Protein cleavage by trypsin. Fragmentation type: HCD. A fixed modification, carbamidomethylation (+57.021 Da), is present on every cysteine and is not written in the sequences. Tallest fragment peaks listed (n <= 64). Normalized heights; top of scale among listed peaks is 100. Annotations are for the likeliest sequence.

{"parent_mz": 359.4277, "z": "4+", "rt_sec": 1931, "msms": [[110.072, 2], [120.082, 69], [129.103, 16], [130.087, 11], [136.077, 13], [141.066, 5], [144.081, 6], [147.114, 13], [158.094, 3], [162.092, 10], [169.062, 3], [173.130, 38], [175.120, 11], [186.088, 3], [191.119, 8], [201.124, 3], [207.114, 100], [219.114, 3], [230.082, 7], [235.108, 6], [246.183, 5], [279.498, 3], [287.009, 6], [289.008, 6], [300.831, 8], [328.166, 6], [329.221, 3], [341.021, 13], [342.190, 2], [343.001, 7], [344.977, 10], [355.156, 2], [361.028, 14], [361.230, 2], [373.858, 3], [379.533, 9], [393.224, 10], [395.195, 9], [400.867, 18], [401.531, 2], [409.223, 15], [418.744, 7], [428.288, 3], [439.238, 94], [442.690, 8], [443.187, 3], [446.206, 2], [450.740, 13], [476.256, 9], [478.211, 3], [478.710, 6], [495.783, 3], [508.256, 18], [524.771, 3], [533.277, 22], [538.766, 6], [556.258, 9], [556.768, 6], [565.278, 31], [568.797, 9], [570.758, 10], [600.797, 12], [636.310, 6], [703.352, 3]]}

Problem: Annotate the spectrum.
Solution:
147.11: y1 +K
246.18: y2 +V
450.74: y7 2+
300.83: y7 3+
508.26: y8 2+ +D
565.28: y9 2+ +N
600.80: y10 2+ +A
400.87: y10 3+
235.11: b2 +SF
129.10: y1-H2O
130.09: y1-NH3
329.22: y3-CH4SO
428.29: y4-CH4SO
418.74: y7-CH4SO 2+
476.26: y8-CH4SO 2+
533.28: y9-CH4SO 2+
556.77: y9-NH3 2+
568.80: y10-CH4SO 2+
207.11: a2
158.09: internal AN-CO
186.09: internal AN
191.12: internal FA-CO
219.11: internal FA
110.07: H immonium
120.08: F immonium

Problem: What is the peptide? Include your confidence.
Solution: SFANDDRHVM(+15.99)VK
Chance of being right: 99%
Could also be: none

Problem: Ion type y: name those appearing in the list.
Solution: y1, y2, y7, y8, y9 and y10.